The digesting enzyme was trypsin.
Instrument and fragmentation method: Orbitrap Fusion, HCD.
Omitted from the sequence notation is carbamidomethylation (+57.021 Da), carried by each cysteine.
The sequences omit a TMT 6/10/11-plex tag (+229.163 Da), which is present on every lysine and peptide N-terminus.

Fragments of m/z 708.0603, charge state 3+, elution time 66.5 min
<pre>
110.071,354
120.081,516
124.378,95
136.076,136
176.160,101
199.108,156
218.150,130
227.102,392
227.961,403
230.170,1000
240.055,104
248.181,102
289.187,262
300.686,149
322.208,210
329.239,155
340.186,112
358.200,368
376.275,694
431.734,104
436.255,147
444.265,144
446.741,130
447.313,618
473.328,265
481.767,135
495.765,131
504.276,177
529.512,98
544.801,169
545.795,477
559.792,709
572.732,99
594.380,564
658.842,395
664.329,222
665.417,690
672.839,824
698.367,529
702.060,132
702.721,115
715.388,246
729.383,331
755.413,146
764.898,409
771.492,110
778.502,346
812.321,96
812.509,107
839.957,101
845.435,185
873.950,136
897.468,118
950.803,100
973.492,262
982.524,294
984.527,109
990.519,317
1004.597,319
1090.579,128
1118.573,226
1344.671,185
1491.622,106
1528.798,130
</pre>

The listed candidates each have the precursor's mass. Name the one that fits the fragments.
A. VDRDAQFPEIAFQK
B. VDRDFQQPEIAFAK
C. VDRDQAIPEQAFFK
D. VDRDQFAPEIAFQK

Selected: B, VDRDFQQPEIAFAK. Compare the matched b and y ions: 9 for A, 24 for B, 9 for C and 11 for D.

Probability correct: 0.99
Peak labels:
120.081 → Imm-F
199.108 → internal-PE-CO
227.102 → internal-PE
230.170 → tag ion
300.686 → b_3 2+
329.239 → b_1
340.186 → internal-PEI
358.200 → b_4 2+
376.275 → y_1
431.734 → b_5 2+
444.265 → b_2
447.313 → y_2
495.765 → b_6 2+
559.792 → b_7 2+
594.380 → y_3
664.329 → b_9-NH3 2+
665.417 → y_4
672.839 → b_9 2+
698.367 → b_4-NH3
702.060 → precursor-H2O 3+
715.388 → b_4
729.383 → b_10 2+
764.898 → b_11 2+
778.502 → y_5
839.957 → y_12 2+
845.435 → b_5-NH3
873.950 → b_13 2+
897.468 → y_13 2+
973.492 → b_6-NH3
990.519 → b_6
1004.597 → y_7
1090.579 → a_7
1118.573 → b_7
1344.671 → b_9
1528.798 → b_11